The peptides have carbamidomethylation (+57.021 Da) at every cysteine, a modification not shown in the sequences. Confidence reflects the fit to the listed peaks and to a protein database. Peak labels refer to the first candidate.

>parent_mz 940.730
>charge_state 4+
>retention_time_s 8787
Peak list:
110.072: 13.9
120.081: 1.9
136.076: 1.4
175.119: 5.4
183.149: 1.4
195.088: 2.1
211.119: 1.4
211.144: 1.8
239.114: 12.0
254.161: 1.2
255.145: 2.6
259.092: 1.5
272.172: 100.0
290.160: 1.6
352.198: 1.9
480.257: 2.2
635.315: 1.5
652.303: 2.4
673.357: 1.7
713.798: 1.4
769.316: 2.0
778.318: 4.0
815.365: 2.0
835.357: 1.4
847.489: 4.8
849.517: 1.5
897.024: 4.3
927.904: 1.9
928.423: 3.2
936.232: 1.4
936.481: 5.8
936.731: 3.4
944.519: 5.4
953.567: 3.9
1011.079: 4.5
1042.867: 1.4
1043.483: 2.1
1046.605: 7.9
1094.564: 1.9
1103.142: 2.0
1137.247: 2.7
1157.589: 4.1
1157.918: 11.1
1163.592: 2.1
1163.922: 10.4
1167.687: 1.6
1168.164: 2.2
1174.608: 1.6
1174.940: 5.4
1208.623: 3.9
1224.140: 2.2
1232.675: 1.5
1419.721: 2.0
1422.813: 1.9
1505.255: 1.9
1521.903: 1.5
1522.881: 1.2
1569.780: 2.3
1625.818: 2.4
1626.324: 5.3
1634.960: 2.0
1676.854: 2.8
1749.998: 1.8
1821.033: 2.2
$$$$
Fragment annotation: 175.119 y1+; 272.172 y2+; 635.315 y5+; 944.519 y8+; 847.489 y15++; 897.024 y16++; 953.567 y17++; 1011.079 y18++; 1046.605 y19++; 1103.142 y20++; 1174.608 y31+++; 239.114 b2+; 352.198 b3+; 480.257 b4+; 652.303 b6+; 815.365 b7+; 1043.483 b9+; 713.798 b12++; 778.318 b13++; 927.904 b16++; 1163.592 b31+++; 254.161 y2-H2O+; 255.145 y2-NH3+; 769.316 b13-H2O++; 1505.255 b27-NH3++; 211.119 a2+; 936.232 precursor-H2O++++; 936.481 precursor-NH3++++; 183.149 LP-CO internal; 211.144 LP internal; 673.357 PLVFTD internal; 110.072 imm H; 120.081 imm F; 136.076 imm Y; 936.731 precursor-NH3++++ M+1; 1174.940 y31+++ M+1
First choice: HTIQGDYIDTMEEIADLVGVRPNILPLVFTDPR, carrying a sodium ion in place of a proton (+21.982 Da) at an undetermined site, 0.90
Protein: Flavin-containing monooxygenase 5 (Fmo5, P97872) | Neutral mass: 3758.891 Da

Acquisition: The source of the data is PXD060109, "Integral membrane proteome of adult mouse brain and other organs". In terms of species, the sample is from Mus musculus. Experimental condition: genotype: wild type; material: bladder; extract: integral membrane fraction (carbonate-extracted); time: adult. Digest: trypsin.